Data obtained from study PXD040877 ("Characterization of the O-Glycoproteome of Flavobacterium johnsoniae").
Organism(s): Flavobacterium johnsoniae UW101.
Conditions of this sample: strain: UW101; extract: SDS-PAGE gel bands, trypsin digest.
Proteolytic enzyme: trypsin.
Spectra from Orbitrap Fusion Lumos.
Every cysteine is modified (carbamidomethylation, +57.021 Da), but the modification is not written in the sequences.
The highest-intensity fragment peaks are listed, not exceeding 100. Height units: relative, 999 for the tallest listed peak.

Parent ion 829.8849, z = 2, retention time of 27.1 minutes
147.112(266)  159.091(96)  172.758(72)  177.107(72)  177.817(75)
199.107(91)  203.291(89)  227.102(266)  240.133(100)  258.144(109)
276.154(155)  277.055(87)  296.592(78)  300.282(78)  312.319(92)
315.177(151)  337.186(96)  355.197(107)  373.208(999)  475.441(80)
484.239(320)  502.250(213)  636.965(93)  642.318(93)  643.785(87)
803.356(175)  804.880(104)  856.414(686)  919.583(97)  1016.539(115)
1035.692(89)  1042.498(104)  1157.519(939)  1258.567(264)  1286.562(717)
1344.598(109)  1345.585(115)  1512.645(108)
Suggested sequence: TGRPETVDWDEPEK - 99%
PTMs: none; Monoisotopic mass: 1657.7584 Da; Mass error: -1.9 ppm; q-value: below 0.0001; Protein match: Lipoyl synthase (lipA, A5FNF9); Taxon: Flavobacterium johnsoniae; Precursor neutral mass: 1657.755 Da; Residues whose order the peaks leave open: T1-R3, P4-T6, V7-D8
Explained peaks: 147.112 y1 | 276.154 y2 | 373.208 y3 | 502.250 y4 | 803.356 y6 | 1344.598 y11 | 315.177 b3 | 642.318 b6 | 856.414 b8 | 1042.498 b9 | 1157.519 b10 | 1286.562 b11 | 643.785 b11++ | 1512.645 b13 | 258.144 y2-H2O | 355.197 y3-H2O | 484.239 y4-H2O | 1258.567 a11 | 199.107 internal PE-CO | 227.102 internal PE | 159.091 Imm-W